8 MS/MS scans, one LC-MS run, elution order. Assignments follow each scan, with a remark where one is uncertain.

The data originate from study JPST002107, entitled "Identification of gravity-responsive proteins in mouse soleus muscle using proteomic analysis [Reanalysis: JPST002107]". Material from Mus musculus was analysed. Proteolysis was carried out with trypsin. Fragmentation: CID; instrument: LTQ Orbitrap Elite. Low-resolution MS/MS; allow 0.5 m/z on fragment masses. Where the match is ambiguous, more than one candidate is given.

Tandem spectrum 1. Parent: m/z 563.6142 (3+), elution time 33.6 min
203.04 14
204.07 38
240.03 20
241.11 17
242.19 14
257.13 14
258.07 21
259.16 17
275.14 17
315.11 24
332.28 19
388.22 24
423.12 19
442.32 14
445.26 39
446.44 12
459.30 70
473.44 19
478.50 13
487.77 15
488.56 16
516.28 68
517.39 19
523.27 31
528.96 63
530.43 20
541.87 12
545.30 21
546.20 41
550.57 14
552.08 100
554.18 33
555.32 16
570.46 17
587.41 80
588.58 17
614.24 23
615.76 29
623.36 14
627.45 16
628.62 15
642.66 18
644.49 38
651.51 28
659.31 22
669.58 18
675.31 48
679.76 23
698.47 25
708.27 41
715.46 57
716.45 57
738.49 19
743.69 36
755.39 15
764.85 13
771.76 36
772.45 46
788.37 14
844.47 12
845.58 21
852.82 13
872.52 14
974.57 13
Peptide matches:
- C[Carbamidomethyl]KQLEE[Carbamidomethyl]EQQALQK - 35%
- C[Carbamidomethyl]KQLE[Carbamidomethyl]EEQQALQK - 15%
- C[Carbamidomethyl]KQLEEE[Carbamidomethyl]QQALQK - 10%
- C[Carbamidomethyl]K[Carbamidomethyl]QLEEEQQALQK - 5%
Fragment matches for the leading candidate: y2 = 275.14, y3 = 388.22, y4 = 459.30, y5 = 587.41, y6 = 715.46, y7 = 844.47, y12^2 = 764.85, b4 = 530.43, b5 = 659.31, b6 = 845.58, b7 = 974.57, b7^2 = 487.77, b8^2 = 552.08, b9^2 = 615.76, b10^2 = 651.51, b11^2 = 708.27, b12^2 = 771.76, y4-NH3 = 442.32, b6^2 or y7^2 = 423.12, y5 isotope = 588.58

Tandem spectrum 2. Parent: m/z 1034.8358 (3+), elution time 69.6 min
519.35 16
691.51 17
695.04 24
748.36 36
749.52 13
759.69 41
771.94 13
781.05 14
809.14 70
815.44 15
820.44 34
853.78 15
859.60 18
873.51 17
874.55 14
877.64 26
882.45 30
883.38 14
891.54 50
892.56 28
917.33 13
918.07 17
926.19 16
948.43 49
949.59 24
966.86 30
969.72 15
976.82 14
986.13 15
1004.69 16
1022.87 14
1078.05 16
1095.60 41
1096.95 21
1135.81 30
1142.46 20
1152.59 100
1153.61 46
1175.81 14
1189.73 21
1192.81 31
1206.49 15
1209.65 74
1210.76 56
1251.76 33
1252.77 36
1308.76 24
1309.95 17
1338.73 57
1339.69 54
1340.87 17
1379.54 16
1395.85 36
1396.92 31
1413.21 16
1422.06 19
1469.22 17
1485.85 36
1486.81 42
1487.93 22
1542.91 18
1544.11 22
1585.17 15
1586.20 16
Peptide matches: no reliable match

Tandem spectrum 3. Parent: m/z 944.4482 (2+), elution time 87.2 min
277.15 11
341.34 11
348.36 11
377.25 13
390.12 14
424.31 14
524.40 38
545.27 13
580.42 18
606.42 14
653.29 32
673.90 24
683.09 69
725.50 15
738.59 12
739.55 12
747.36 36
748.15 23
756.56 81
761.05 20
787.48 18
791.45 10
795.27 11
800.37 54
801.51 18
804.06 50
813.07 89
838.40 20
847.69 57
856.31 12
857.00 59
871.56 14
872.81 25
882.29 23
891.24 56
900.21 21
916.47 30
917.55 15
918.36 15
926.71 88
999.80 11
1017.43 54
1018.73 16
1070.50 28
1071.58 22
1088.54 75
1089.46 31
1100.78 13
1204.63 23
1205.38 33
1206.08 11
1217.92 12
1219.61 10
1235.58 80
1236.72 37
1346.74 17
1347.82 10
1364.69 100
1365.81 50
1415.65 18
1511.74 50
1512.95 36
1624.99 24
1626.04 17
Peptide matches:
- ELTEEK[Carbamidomethyl]ETAFEFLSSA - 35%
- ELTEE[Carbamidomethyl]KETAFEFLSSA - 15%
- [Carbamidomethyl]-ELTEEKETAFEFLSSA - 10%
Fragment matches for the leading candidate: y4 = 377.25, y5 = 524.40, y6 = 653.29, y7 = 800.37, y8 = 871.56, y12 = 1415.65, b6 = 787.48, b7 = 916.47, b8 = 1017.43, b9 = 1088.54, b10 = 1235.58, b11 = 1364.69, b11^2 = 683.09, b12 = 1511.74, b12^2 = 756.56, b13^2 = 813.07, b9-H2O = 1070.50, b11-H2O = 1346.74, y7 isotope = 801.51, b7 isotope = 917.55, b9-H2O isotope = 1071.58, b9 isotope = 1089.46, b10 isotope = 1236.72, b11-H2O isotope = 1347.82, b11 isotope = 1365.81

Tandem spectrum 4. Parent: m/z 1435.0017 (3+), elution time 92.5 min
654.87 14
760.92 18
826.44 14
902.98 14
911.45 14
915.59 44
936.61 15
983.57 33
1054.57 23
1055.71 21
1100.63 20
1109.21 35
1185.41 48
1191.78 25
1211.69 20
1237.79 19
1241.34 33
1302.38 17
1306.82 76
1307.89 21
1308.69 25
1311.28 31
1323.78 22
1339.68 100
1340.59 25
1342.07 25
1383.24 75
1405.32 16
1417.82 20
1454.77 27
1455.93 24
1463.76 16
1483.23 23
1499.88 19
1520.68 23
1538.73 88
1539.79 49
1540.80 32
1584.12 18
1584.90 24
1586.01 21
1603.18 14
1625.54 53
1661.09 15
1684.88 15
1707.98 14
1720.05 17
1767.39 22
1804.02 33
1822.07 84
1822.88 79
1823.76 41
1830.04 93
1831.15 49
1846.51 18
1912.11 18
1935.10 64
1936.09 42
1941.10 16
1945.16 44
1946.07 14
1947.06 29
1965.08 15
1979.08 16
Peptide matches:
- KAHC[Carbamidomethyl]LSEVEHDTMPADLPAIAADFVEDQ[Deamidated]EVC[Carbamidomethyl]KNYAEAK - 20%
- KAHC[Carbamidomethyl]LSEVEHDTMPADLPAIAADFVEDQEVC[Carbamidomethyl]KNYAEAK with an M+1 precursor - 10%
Fragment matches for the leading candidate: y8 = 983.57, y10 = 1211.69, y13 = 1584.90, y21^2 = 1185.41, y25^2 = 1383.24, y29^2 = 1625.54, y32^2 = 1804.02, b7 = 826.44, b9 = 1054.57, b10 = 1191.78, b11 = 1306.82, b13 = 1538.73, b16 = 1822.07, b16^2 = 911.45, b17 = 1935.10, b30^2 = 1661.09, b35^2 = 1979.08, y11-NH3 = 1323.78, b11 isotope = 1307.89, b13 isotope = 1539.79, y13 isotope = 1586.01, b16 isotope = 1822.88, b17 isotope = 1936.09

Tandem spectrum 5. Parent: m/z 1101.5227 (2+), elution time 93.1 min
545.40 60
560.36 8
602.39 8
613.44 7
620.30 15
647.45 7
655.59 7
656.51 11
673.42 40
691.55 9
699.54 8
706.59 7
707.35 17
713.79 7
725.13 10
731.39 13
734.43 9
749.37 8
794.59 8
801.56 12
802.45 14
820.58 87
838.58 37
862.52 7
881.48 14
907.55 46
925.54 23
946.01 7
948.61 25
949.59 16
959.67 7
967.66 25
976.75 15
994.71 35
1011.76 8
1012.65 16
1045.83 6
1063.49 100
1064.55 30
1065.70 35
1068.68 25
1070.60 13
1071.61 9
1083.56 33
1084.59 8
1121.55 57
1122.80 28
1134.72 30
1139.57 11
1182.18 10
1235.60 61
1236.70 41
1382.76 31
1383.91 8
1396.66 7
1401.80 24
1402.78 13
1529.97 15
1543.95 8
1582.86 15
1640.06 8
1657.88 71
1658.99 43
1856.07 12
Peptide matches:
- [Carbamyl]-ALYQTEAFTADFQQPTEAK - 80%
Fragment matches: y5 = 545.40, y6 = 673.42, y7 = 801.56, y8 = 948.61, y9 = 1063.49, y10 = 1134.72, y11 = 1235.60, y12 = 1382.76, y14 = 1582.86, b5 = 620.30, b6 = 749.37, b7 = 820.58, b8 = 967.66, b9 = 1068.68, b10 = 1139.57, b12 = 1401.80, b13 = 1529.97, b14 = 1657.88, b16 = 1856.07, y6-H2O = 655.59, y6-NH3 = 656.51, y9-H2O = 1045.83, b5-H2O = 602.39, b6-H2O = 731.39, b7-H2O = 802.45, b10-H2O = 1121.55, b14-H2O = 1640.06, y9 isotope = 1064.55, y11 isotope = 1236.70, b12 isotope = 1402.78, b14 isotope = 1658.99

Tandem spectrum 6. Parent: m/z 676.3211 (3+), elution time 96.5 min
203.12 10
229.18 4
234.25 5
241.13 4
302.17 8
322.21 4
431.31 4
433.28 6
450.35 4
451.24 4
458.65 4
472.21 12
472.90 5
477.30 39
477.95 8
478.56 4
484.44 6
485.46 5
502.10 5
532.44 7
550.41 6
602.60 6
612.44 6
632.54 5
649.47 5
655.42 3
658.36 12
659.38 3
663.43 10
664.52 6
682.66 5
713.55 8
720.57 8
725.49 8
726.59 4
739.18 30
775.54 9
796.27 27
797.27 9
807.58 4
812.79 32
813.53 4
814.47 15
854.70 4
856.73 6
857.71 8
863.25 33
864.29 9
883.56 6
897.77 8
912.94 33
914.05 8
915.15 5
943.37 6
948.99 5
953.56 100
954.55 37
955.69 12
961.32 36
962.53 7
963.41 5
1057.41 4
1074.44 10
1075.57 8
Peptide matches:
- [Carbamyl]-MM[Oxidation]DFETFLPMLQHISK - 60%
- [Carbamyl]-M[Oxidation]MDFETFLPMLQHISK - 30%
From protein: Myosin light chain 3 (Myl3, P09542) | Residues: 117-132
Fragment matches for the leading candidate: y2 = 234.25, y4 = 484.44, y5 = 612.44, y6 = 725.49, y8 = 953.56, y8^2 = 477.30, y11^2 = 658.36, b2 = 322.21, b7 = 961.32, b8 = 1074.44, b7-H2O = 943.37, b6-H2O or y13^2 = 796.27, y6 isotope = 726.59, y8 isotope = 954.55, b8 isotope = 1075.57

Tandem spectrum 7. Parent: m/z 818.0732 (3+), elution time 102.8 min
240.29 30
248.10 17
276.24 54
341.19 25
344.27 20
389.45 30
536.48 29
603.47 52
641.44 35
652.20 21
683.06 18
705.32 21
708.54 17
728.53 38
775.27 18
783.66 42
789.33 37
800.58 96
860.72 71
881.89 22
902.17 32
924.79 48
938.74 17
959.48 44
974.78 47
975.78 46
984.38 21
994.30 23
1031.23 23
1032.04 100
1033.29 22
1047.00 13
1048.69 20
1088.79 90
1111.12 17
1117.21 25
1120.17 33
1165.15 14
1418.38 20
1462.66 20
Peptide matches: no peptide assigned

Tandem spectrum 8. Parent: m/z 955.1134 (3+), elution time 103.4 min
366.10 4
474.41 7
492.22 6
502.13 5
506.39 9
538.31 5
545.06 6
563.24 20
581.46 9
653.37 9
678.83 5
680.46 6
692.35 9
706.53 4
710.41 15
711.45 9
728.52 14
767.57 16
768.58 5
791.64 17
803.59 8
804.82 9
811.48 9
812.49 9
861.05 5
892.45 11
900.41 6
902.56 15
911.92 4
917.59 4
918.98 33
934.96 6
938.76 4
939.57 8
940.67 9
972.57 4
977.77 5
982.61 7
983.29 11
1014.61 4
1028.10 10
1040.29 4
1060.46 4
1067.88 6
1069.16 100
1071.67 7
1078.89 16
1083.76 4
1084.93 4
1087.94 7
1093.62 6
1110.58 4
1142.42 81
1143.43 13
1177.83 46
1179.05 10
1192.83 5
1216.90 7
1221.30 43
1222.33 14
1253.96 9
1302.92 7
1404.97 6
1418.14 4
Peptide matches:
- DGSYSAFGDQN[Deamidated]GEREGNTWLTAFVLK - 80%
- DGSYSAFGDQ[Deamidated]NGEREGNTWLTAFVLK - 5%
Fragment matches for the leading candidate: y4 = 506.39, y7 = 791.64, y8 = 977.77, y9 = 1078.89, y10 = 1192.83, y15^2 = 861.05, y17^2 = 982.61, y18^2 = 1040.29, y20^2 = 1142.42, y21^2 = 1177.83, y22^2 = 1221.30, b6 = 581.46, b7 = 728.52, b9 = 900.41, b20^2 = 1093.62, b5-H2O = 492.22, b6-H2O = 563.24, b7-H2O = 710.41, b18-H2O^2 = 934.96, b19-H2O^2 = 1028.10, b7-H2O isotope = 711.45